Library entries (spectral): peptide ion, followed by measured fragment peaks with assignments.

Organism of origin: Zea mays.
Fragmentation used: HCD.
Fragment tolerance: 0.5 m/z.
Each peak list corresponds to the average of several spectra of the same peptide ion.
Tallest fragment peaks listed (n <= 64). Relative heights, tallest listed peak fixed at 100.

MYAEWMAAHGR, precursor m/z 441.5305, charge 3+
129.43 12
130.37 9
133.48 9
136.13 86 imm Y
146.16 10
147.19 11
148.18 15
155.16 8
157.15 9 y1-H2O+
159.20 76 imm W
170.16 7
173.14 17
175.19 22 y1+
185.24 11 y3++
187.20 58
188.18 14
195.15 8
201.20 12
207.22 30
209.19 9
213.17 11
215.21 23 y2-NH3+ or y6+++
216.19 7
222.19 43
232.21 20 y2+
235.15 24
244.24 16
245.20 10
249.22 8
267.20 75 a2+
268.19 7
270.19 7
277.49 7
280.22 9
288.21 8
290.25 9
295.20 10 b2+
298.24 8
316.21 7
334.64 8
341.25 72 b5++
342.23 54
343.23 7
352.26 12 y3-NH3+
364.23 9
369.28 29 y3+
387.28 13
406.23 17
406.84 8 b6++
414.85 8 y7++
423.36 8 y4-NH3+
470.41 9 y8-H2O++
494.36 9 y5-NH3+
511.38 100 y5+
512.40 16 y5+ iso1
553.41 9
554.39 15
605.43 7
642.42 87 y6+
643.42 15 y6+ iso1
667.46 13
828.48 48 y7+
829.46 13 y7+ iso1
957.52 16 y8+
Certainty: secure, 99%